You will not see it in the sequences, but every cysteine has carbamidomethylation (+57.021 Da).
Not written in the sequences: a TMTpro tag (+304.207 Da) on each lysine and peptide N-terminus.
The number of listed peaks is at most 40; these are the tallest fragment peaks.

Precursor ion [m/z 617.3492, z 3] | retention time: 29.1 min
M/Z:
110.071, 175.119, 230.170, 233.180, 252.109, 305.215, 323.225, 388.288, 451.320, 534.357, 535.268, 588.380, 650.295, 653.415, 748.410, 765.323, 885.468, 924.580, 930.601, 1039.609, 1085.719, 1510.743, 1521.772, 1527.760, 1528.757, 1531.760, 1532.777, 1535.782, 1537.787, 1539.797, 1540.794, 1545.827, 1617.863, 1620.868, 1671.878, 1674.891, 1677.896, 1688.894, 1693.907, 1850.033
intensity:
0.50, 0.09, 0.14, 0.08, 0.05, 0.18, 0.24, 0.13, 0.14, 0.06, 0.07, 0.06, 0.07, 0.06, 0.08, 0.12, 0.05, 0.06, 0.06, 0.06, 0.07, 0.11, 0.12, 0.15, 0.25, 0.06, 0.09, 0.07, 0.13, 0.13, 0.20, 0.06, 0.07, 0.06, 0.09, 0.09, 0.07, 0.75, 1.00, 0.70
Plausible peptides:
1. DDDDKTTK, 0.90
Molecular formula: C60[13C]21H135N13[15N]6O28 | Calculated mass: 1849.0251 Da | Precursor mass error: +0.4 ppm | Intensity explained: 22% | Bonds covered: 5 of 7 | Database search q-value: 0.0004 | Source protein: Pro-MCH (Pmch, P14200) | Protein's organism: Rattus norvegicus | Precursor neutral mass: 1849.026 Da | Residues the ladder does not order: D1-D2
Peak annotations: whole tag = 305.215 | y1 = 451.320 | y2-H2O = 534.357 | b2 = 535.268 | b3 = 650.295 | y3 = 653.415 | b4 = 765.323 | y4 = 1085.719 | prec = 1850.033

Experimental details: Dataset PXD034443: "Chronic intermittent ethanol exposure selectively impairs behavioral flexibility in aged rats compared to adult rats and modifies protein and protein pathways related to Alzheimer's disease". The sample analysed here came from Rattus norvegicus. Sample details: material: hippocampus; time: young adult (8 weeks old at start); tmt mix: ethanol gavage and water gavage rats; fraction: 18. Proteolysis was carried out with trypsin. Instrument used: Q Exactive HF.